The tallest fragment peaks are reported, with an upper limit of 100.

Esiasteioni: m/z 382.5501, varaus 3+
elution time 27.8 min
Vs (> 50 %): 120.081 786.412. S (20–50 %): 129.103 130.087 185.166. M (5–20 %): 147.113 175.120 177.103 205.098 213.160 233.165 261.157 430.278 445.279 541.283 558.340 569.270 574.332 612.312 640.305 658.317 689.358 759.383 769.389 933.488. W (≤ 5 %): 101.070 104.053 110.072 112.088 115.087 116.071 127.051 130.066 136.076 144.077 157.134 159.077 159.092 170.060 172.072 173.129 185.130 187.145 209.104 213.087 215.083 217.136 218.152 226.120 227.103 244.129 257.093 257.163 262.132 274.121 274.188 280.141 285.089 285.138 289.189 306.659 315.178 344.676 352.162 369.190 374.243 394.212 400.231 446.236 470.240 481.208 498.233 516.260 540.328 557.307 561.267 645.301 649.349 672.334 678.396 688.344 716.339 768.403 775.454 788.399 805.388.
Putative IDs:
- VIFPDREAAK: very high
PTMs: none
Molecular formula: C52H84N14O15
Monoisotopic mass: 1144.6241 Da
Bonds covered: 7 of 9
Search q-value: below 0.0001
Measured neutral mass: 1144.628 Da
Explained peaks: 147.113 y1, 218.152 y2, 289.189 y3, 574.332 y5, 689.358 y6, 786.412 y7, 933.488 y8, 213.160 b2, 129.103 y1-H2O, 130.087 y1-NH3, 557.307 y5-NH3, 672.334 y6-NH3, 768.403 y7-H2O, 769.389 y7-NH3, 185.166 a2, 213.087 int PD, 369.190 int PDR, 498.233 int PDRE, 516.260 int FPDR, 569.270 int PDREA, 640.305 int PDREAA, 112.088 immonium R-NH3, 120.081 immonium F

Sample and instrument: Sample conditions: material: cell pellet. The proteins were cleaved with trypsin. Instrument: Q Exactive.